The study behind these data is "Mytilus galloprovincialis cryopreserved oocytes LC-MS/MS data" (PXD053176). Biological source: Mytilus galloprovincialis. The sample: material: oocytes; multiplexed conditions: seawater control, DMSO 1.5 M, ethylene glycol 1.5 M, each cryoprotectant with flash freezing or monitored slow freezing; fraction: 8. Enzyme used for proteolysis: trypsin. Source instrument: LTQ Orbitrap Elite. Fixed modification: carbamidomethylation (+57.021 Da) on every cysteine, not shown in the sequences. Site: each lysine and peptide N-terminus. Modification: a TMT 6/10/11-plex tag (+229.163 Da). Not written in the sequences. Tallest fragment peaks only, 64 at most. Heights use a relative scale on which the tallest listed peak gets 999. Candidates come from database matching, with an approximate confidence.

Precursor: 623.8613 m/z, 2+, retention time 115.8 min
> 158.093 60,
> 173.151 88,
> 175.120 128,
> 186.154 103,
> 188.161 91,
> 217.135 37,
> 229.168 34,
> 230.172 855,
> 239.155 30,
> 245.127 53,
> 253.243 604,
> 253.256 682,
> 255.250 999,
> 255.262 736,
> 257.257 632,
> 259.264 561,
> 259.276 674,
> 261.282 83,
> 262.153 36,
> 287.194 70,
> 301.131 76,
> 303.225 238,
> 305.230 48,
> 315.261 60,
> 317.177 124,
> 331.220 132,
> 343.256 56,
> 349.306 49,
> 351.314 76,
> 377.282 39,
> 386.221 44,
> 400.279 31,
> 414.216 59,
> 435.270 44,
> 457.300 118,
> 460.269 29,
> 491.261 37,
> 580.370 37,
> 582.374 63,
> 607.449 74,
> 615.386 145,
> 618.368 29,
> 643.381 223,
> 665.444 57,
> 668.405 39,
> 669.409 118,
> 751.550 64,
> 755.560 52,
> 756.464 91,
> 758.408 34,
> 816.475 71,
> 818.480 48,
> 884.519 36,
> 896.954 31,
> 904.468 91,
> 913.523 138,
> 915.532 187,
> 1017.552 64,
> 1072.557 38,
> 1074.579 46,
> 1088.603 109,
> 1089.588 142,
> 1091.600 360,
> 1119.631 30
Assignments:
230.172,cleaved tag
643.381,b4+
615.386,a4+
175.120,y1+
457.300,b3+
756.464,b5+
904.468,y8+
315.261,a1+
158.093,y1-NH3+
343.256,b1+
245.127,y2-NH3+
491.261,y4+
262.153,y2+
884.519,b6+
400.279,b2+
Suggested sequence: LGGWIQTSR
ID confidence: highly likely
Modified residues: only the fixed ones
Formula: C53[13C]4H92N15[15N]O15
Precursor error: +3.8 ppm
Bond coverage: 8 of 8
Residues the ladder does not order: none